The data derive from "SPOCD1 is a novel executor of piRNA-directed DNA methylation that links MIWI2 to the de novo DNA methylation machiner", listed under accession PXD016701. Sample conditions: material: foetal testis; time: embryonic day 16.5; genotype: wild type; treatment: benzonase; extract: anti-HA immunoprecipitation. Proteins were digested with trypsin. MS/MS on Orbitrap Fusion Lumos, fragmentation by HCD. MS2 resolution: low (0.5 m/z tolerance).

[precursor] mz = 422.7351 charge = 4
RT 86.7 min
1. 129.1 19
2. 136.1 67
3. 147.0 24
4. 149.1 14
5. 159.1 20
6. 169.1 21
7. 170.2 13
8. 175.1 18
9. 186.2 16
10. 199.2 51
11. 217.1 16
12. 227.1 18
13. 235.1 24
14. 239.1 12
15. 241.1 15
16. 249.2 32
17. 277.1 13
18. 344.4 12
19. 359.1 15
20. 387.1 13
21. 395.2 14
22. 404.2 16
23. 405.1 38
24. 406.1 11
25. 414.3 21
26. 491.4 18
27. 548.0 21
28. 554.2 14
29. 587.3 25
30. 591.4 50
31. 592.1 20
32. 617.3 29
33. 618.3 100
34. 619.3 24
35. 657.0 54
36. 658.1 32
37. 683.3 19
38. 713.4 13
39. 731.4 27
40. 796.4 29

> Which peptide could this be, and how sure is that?
VYLMSLGKLEELHR, 0.99

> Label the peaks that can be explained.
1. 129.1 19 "unknown"
2. 136.1 67 "Y immonium"
3. 147.0 24 "unknown"
4. 149.1 14 "unknown"
5. 159.1 20 "unknown"
6. 169.1 21 "unknown"
7. 170.2 13 "unknown"
8. 175.1 18 "y1"
9. 186.2 16 "unknown"
10. 199.2 51 "unknown"
11. 217.1 16 "unknown"
12. 227.1 18 "unknown"
13. 235.1 24 "a2"
14. 239.1 12 "unknown"
15. 241.1 15 "unknown"
16. 249.2 32 "unknown"
17. 277.1 13 "unknown"
18. 344.4 12 "unknown"
19. 359.1 15 "unknown"
20. 387.1 13 "unknown"
21. 395.2 14 "unknown"
22. 404.2 16 "unknown"
23. 405.1 38 "unknown"
24. 406.1 11 "unknown"
25. 414.3 21 "unknown"
26. 491.4 18 "y8^2"
27. 548.0 21 "y9^2"
28. 554.2 14 "y4"
29. 587.3 25 "unknown"
30. 591.4 50 "y10^2"
31. 592.1 20 "unknown"
32. 617.3 29 "unknown"
33. 618.3 100 "unknown"
34. 619.3 24 "unknown"
35. 657.0 54 "y11^2"
36. 658.1 32 "unknown"
37. 683.3 19 "y5"
38. 713.4 13 "y12^2"
39. 731.4 27 "unknown"
40. 796.4 29 "y6"

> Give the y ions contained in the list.
y1, y4, y5, y6, y8, y9, y10, y11 and y12.

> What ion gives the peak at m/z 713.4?
Peak at m/z 713.4, assigned y12^2: the last 12 residues (LMSLGKLEELHR), charge 2+.

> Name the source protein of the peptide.
Nik-related protein kinase (Nrk, Q9R0G8), residues 1438 to 1451.